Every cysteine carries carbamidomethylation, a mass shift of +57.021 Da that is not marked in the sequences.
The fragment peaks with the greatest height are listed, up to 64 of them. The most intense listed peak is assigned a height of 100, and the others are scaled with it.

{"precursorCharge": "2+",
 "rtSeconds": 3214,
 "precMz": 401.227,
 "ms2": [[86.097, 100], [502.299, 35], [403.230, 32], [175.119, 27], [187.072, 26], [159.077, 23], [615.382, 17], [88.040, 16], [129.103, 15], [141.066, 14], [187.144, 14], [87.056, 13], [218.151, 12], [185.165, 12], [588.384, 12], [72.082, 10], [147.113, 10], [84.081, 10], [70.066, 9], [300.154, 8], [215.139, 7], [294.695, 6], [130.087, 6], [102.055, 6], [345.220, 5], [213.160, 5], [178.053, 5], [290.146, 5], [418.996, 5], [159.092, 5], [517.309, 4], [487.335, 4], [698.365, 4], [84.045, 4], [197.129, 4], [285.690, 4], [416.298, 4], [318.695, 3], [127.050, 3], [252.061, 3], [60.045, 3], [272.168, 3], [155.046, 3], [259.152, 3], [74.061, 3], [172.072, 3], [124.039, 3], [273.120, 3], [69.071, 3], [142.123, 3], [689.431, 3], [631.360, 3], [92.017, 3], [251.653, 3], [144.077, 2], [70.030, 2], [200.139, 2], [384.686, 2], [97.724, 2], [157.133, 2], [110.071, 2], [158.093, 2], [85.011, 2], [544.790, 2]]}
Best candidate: GEIVIDR 99%
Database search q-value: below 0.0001; Source protein: Alkyl hydroperoxide reductase subunit F (ahpF, P66012); Residues: 457-463; Species: Staphylococcus aureus
Interpreted peaks: 72.08 -> imm(V) | 84.05 -> imm(E-H2O) | 86.10 -> imm(L/I) | 88.04 -> imm(D) | 102.06 -> imm(E) | 158.09 -> y1-NH3 | 159.08 -> a2 | 175.12 -> y1 | 185.17 -> int(IV-CO) | 187.07 -> b2 | 213.16 -> int(IV) | 251.65 -> y4²⁺ | 273.12 -> y2-NH3 | 290.15 -> y2 | 300.15 -> b3 | 403.23 -> y3 | 502.30 -> y4 | 615.38 -> y5

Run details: Sample species: Staphylococcus aureus. Sample details: material: cytoplasmic proteins; method: label-free nanoLC-MS/MS. Proteolysis: trypsin.